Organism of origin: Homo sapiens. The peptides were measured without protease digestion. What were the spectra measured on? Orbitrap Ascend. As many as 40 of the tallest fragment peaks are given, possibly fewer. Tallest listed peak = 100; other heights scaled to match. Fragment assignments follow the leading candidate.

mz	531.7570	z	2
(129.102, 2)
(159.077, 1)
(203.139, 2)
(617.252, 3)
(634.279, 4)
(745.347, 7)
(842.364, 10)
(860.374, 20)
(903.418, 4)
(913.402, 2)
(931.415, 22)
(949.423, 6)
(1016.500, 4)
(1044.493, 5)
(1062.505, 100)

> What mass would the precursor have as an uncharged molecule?
1061.499 Da, i.e. (m/z − 1.00728) × 2.

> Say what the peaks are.
203.139 → y2 +AL
617.252 → b5
745.347 → b6 +K
860.374 → b7 +D
931.415 → b8 +A
842.364 → b7-H2O
913.402 → b8-H2O
903.418 → a8
1062.505 → prec

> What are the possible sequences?
1. REEDSKDAL	near certain

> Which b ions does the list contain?
b5, b6, b7 and b8.

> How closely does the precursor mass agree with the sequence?
Computed m/z 531.7567, giving +0.5 ppm error.

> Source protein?
AMP deaminase 3 (AMPD3, Q01432), residues 30 to 38.

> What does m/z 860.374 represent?
m/z 860.374 is identified as b7, representing the first 7 residues (REEDSKD), charge 1+.